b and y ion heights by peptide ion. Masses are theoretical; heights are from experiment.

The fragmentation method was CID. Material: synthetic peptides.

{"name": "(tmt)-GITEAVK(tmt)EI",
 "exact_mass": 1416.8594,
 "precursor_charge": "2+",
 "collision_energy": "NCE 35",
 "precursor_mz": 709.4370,
 "mass_to_charge": [287.192, 400.276, 501.323, 566.345, 579.368, 618.402, 630.366, 643.890, 717.471, 788.508, 800.472, 917.551, 1018.598, 1131.682],
 "RelativeIntensity": [18.0, 22.0, 14.0, 2.0, 83.0, 37.0, 61.0, 100.0, 15.0, 40.0, 32.0, 18.0, 44.0, 12.0],
 "ann": ["b1", "b2", "b3", "y8^2", "b7^2", "y3", "b4", "b8^2", "y4", "y5", "b6", "y6", "y7", "y8"]}

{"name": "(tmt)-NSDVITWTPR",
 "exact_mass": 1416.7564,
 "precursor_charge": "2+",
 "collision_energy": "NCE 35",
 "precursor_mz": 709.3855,
 "mass_to_charge": [272.172, 344.213, 373.219, 431.245, 546.272, 559.299, 645.341, 660.346, 758.425, 773.430, 859.472, 872.499, 987.526, 1045.552, 1074.558, 1146.599, 1243.652],
 "RelativeIntensity": [7.1, 10.0, 4.3, 7.1, 100.0, 7.1, 21.4, 14.3, 25.7, 14.3, 21.4, 81.4, 7.1, 7.1, 12.9, 14.3, 4.3],
 "ann": ["y2", "b1", "y3", "b2", "b3", "y4", "b4", "y5", "b5", "y6", "b6", "y7", "y8", "b7", "y9", "b8", "b9"]}

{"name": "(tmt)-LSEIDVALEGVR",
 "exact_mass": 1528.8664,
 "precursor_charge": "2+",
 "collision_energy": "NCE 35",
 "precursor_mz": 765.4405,
 "mass_to_charge": [331.209, 343.254, 430.286, 460.251, 559.329, 573.336, 644.373, 672.413, 743.441, 787.440, 858.468, 886.508, 957.545, 971.552, 1070.630, 1100.595, 1187.627, 1199.672, 1256.694, 1355.762],
 "RelativeIntensity": [23.0, 15.0, 9.0, 3.0, 29.0, 4.0, 11.0, 11.0, 97.0, 100.0, 16.0, 19.0, 30.0, 23.0, 14.0, 9.0, 38.0, 25.0, 7.0, 8.0],
 "ann": ["y3", "b1", "b2", "y4", "b3", "y5", "y6", "b4", "y7", "b5", "y8", "b6", "b7", "y9", "b8", "y10", "y11", "b9", "b10", "b11"]}

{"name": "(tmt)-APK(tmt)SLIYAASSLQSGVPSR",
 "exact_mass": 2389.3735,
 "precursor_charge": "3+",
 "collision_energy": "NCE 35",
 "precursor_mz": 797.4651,
 "mass_to_charge": [301.207, 359.204, 422.238, 458.272, 465.754, 478.321, 515.294, 534.863, 544.788, 580.307, 602.326, 616.394, 651.913, 687.431, 730.384, 730.948, 755.518, 774.464, 774.923, 818.439, 831.006, 843.468, 895.035, 930.500, 938.551, 955.634, 967.062, 997.068, 1016.596, 1017.532, 1045.594, 1068.718, 1088.569, 1159.607, 1231.781, 1302.819, 1322.670, 1373.856, 1435.754, 1548.838],
 "RelativeIntensity": [8.0, 36.0, 10.0, 10.0, 4.0, 38.0, 16.0, 84.0, 4.0, 4.0, 48.0, 58.0, 44.0, 74.0, 34.0, 64.0, 18.0, 36.0, 38.0, 4.0, 14.0, 26.0, 50.0, 28.0, 28.0, 6.0, 34.0, 2.0, 100.0, 70.0, 58.0, 6.0, 24.0, 20.0, 2.0, 2.0, 22.0, 2.0, 12.0, 4.0],
 "ann": ["b1", "y3", "y8^2", "y4", "y9^2", "b5^2", "y5", "b6^2", "y11^2", "y12^2", "y6", "b7^2", "b8^2", "b9^2", "y7", "b10^2", "b3", "b11^2", "y15^2", "y16^2", "b12^2", "y8", "b13^2", "y9", "b14^2", "b5", "b15^2", "y17^2", "b16^2", "y10", "y18^2", "b6", "y11", "y12", "b7", "b8", "y13", "b9", "y14", "y15"]}

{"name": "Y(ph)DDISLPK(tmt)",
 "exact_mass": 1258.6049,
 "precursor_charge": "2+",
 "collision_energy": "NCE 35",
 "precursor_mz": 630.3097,
 "mass_to_charge": [359.064, 376.276, 451.281, 473.328, 474.091, 508.795, 586.413, 587.175, 673.445, 674.207, 786.529, 787.291, 884.344, 901.556],
 "RelativeIntensity": [4.0, 10.0, 1.0, 100.0, 22.0, 2.0, 12.0, 16.0, 22.0, 12.0, 4.0, 48.0, 2.0, 1.0],
 "ann": ["b2", "y1", "y6^2", "y2", "b3", "y7^2", "y3", "b4", "y4", "b5", "y5", "b6", "b7", "y6"]}

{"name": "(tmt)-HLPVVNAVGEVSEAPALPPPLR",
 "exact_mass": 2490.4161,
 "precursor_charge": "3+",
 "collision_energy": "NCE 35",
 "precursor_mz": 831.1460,
 "mass_to_charge": [480.313, 482.309, 530.329, 579.361, 623.861, 672.896, 692.445, 716.411, 780.933, 816.451, 860.535, 900.496, 931.572, 957.038, 958.036, 1005.565, 1060.615, 1147.647, 1159.160],
 "RelativeIntensity": [2.0, 1.0, 1.0, 46.0, 5.0, 7.0, 2.0, 4.0, 12.0, 45.0, 23.0, 11.0, 5.0, 100.0, 17.0, 2.0, 2.0, 2.0, 1.0],
 "ann": ["b2", "y4", "b8^2", "y5", "y12^2", "b11^2", "y6", "b12^2", "b13^2", "b14^2", "y8", "b16^2", "y9", "b17^2", "y19^2", "b18^2", "y10", "y11", "b21^2"]}

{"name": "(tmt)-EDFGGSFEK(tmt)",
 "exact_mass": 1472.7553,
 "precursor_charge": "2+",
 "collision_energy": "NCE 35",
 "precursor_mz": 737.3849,
 "mass_to_charge": [359.213, 376.276, 474.240, 505.318, 558.282, 621.308, 652.387, 678.330, 796.440, 822.383, 853.462, 969.452, 1000.530, 1098.494, 1115.557],
 "RelativeIntensity": [18.0, 30.0, 100.0, 11.0, 1.0, 16.0, 11.0, 13.0, 14.0, 10.0, 33.0, 8.0, 95.0, 32.0, 24.0],
 "ann": ["b1", "y1", "b2", "y2", "y8^2", "b3", "y3", "b4", "y5", "b6", "y6", "b7", "y7", "b8", "y8"]}

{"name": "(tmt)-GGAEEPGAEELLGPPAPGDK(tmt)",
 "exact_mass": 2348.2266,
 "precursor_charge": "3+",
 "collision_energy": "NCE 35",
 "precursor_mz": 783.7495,
 "mass_to_charge": [323.192, 358.711, 376.276, 407.237, 415.250, 455.763, 484.274, 491.303, 540.816, 544.293, 548.324, 597.358, 645.377, 661.880, 673.335, 716.414, 726.401, 761.919, 770.388, 790.430, 813.467, 827.410, 838.956, 898.447, 910.520, 967.541, 967.999, 1003.518, 1027.489, 1032.028, 1080.625, 1156.532, 1269.616, 1382.700, 1439.722],
 "RelativeIntensity": [4.0, 1.0, 21.0, 2.0, 4.0, 100.0, 18.0, 2.0, 7.0, 3.0, 3.0, 2.0, 23.0, 4.0, 11.0, 8.0, 3.0, 81.0, 3.0, 2.0, 6.0, 3.0, 4.0, 4.0, 41.0, 24.0, 18.0, 6.0, 3.0, 5.0, 3.0, 2.0, 3.0, 8.0, 31.0],
 "ann": ["y4^2", "y5^2", "y1", "y6^2", "b3", "y7^2", "y8^2", "y2", "y9^2", "b4", "y3", "y10^2", "y4", "y11^2", "b5", "y5", "y12^2", "y13^2", "b6", "y14^2", "y6", "b7", "y15^2", "b8", "y7", "y8", "y17^2", "y18^2", "b9", "y19^2", "y9", "b10", "b11", "b12", "b13"]}

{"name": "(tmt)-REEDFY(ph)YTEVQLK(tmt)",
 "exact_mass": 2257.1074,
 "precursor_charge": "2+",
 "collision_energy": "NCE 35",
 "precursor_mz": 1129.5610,
 "mass_to_charge": [376.276, 386.271, 473.792, 489.360, 515.314, 555.324, 575.244, 617.418, 644.357, 656.776, 676.839, 707.300, 716.487, 759.383, 771.821, 807.886, 821.355, 845.529, 872.408, 885.385, 906.452, 941.927, 946.577, 1109.640, 1149.482, 1312.545, 1352.670, 1413.593, 1499.739, 1542.635, 1614.765, 1641.703, 1743.808, 1769.762, 1872.851, 1882.846],
 "RelativeIntensity": [34.0, 11.0, 14.0, 15.0, 15.0, 2.0, 3.0, 20.0, 20.0, 4.0, 2.0, 2.0, 25.0, 100.0, 11.0, 3.0, 3.0, 15.0, 9.0, 13.0, 7.0, 10.0, 18.0, 18.0, 7.0, 7.0, 8.0, 4.0, 71.0, 13.0, 18.0, 17.0, 4.0, 6.0, 5.0, 13.0],
 "ann": ["y1", "b1", "y6^2", "y2", "b2", "y7^2", "b6^2", "y3", "b3", "b7^2", "y8^2", "b8^2", "y4", "b4", "b9^2", "y10^2", "b10^2", "y5", "y11^2", "b11^2", "b5", "b12^2", "y6", "y7", "b6", "b7", "y8", "b8", "y9", "b9", "y10", "b10", "y11", "b11", "y12", "b12"]}